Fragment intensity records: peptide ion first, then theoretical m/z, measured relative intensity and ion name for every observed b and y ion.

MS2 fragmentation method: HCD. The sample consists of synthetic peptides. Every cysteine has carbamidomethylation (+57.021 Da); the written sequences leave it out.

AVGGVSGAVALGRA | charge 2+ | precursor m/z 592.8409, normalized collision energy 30
<pre>
> 171.113 27 b2
> 228.134 16 b3
> 285.156 36 b4
> 303.178 12 y3
> 384.224 10 b5
> 416.262 9 y4
> 471.256 5 b6
> 487.299 25 y5
> 528.278 3 b7
> 548.317 1 b13++
> 557.322 2 y13++
> 586.367 18 y6
> 599.315 5 b8
> 657.404 10 y7
> 698.383 2 b9
> 714.426 38 y8
> 769.420 2 b10
> 801.458 100 y9
> 900.526 11 y10
> 957.548 8 y11
> 1014.569 62 y12
</pre>

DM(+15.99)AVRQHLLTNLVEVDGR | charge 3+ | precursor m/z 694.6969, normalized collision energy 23
<pre>
> 232.140 50 y2
> 427.701 33 b7++
> 484.243 83 b8++
> 540.785 67 b9++
> 575.278 50 y5
> 591.308 33 b10++
> 648.330 33 b11++
> 674.347 83 y6
> 704.872 100 b12++
> 754.406 33 b13++
> 787.431 17 y7
> 818.927 17 b14++
> 901.474 17 y8
> 925.975 33 b16++
> 1002.521 50 y9
> 1115.605 33 y10
</pre>

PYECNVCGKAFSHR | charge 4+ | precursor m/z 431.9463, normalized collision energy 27
<pre>
> 175.119 12 y1
> 200.109 1 y3++
> 261.123 10 b2
> 273.643 2 y4++
> 309.161 4 y5++
> 312.178 6 y2
> 321.492 6 y8+++
> 354.515 4 y9+++
> 373.209 5 y6++
> 390.166 14 b3
> 399.210 18 y3
> 401.720 24 y7++
> 481.735 100 y8++
> 531.269 21 y9++
> 546.278 19 y4
> 550.197 15 b4
> 588.291 5 y10++
> 617.315 35 y5
> 664.240 17 b5
> 668.306 7 y11++
> 732.827 3 y12++
> 745.410 3 y6
> 763.308 4 b6
> 802.432 5 y7
> 962.463 1 y8
</pre>

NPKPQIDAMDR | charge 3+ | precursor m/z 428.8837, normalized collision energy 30
<pre>
> 175.119 35 y1
> 211.097 1 y3++
> 212.103 2 b2
> 290.146 22 y2
> 340.198 9 b3
> 421.186 44 y3
> 473.227 17 y8++
> 492.223 79 y4
> 537.274 6 y9++
> 565.309 24 b5
> 585.800 6 y10++
> 607.250 100 y5
> 720.334 21 y6
> 848.393 4 y7
> 945.446 25 y8
</pre>

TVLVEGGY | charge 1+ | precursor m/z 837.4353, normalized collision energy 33
<pre>
> 182.081 17 y1
> 201.123 82 b2
> 239.103 28 y2
> 296.124 12 y3
> 314.207 100 b3
> 413.276 18 b4
> 425.167 12 y4
> 524.235 6 y5
> 542.318 2 b5
> 637.319 4 y6
</pre>

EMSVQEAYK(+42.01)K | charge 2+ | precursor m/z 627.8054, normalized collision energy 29
<pre>
> 147.113 23 y1
> 261.090 26 b2
> 317.218 50 y2
> 348.122 15 b3
> 404.714 11 y6++
> 447.191 4 b4
> 454.248 4 y7++
> 480.282 43 y3
> 497.764 2 y8++
> 551.319 54 y4
> 575.249 2 b5
> 680.361 75 y5
> 775.329 1 b7
> 808.420 100 y6
> 907.488 28 y7
> 994.520 85 y8
> 1125.561 3 y9
</pre>

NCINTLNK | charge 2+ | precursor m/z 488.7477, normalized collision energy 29
<pre>
> 147.113 28 y1
> 261.156 48 y2
> 275.081 72 b2
> 374.240 16 y3
> 388.165 20 b3
> 431.726 16 y7++
> 475.287 24 y4
> 589.330 96 y5
> 702.414 100 y6
> 862.445 12 y7
</pre>

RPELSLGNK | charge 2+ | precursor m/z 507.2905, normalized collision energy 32
<pre>
> 147.113 79 y1
> 216.134 3 y4++
> 254.161 20 b2
> 261.156 37 y2
> 292.164 3 b5++
> 318.177 35 y3
> 348.706 1 b6++
> 377.216 5 b7++
> 383.204 22 b3
> 429.240 5 y8++
> 431.261 11 y4
> 496.288 21 b4
> 518.293 8 y5
> 583.320 59 b5
> 631.377 7 y6
> 696.404 57 b6
> 753.425 100 b7
> 760.420 4 y7
> 857.473 16 y8
> 867.468 63 b8
</pre>

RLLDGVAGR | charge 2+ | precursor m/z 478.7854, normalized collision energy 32
<pre>
> 175.119 24 y1
> 232.140 2 y2
> 270.192 4 b2
> 303.178 2 y3
> 383.277 13 b3
> 459.267 100 y5
> 498.303 78 b4
> 555.325 5 b5
> 574.294 25 y6
> 654.393 9 b6
> 687.378 11 y7
> 725.430 8 b7
> 782.452 8 b8
> 800.462 13 y8
</pre>

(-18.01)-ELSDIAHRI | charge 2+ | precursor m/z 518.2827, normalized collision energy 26
<pre>
> 225.123 7 b2
> 248.653 1 y4++
> 288.203 22 y2
> 305.195 28 y5++
> 312.155 6 b3
> 362.709 14 y6++
> 406.225 36 y7++
> 425.262 45 y3
> 427.182 48 b4
> 452.735 33 b8++
> 462.767 2 y8++
> 496.299 100 y4
> 540.266 17 b5
> 609.383 19 y5
> 611.304 6 b6
> 724.410 9 y6
> 748.362 8 b7
> 811.442 9 y7
</pre>

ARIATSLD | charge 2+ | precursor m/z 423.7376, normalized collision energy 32
<pre>
> 134.045 41 y1
> 228.146 5 b2
> 247.129 11 y2
> 341.230 3 b3
> 412.267 9 b4
> 513.314 11 b5
> 600.346 100 b6
> 713.430 14 b7
</pre>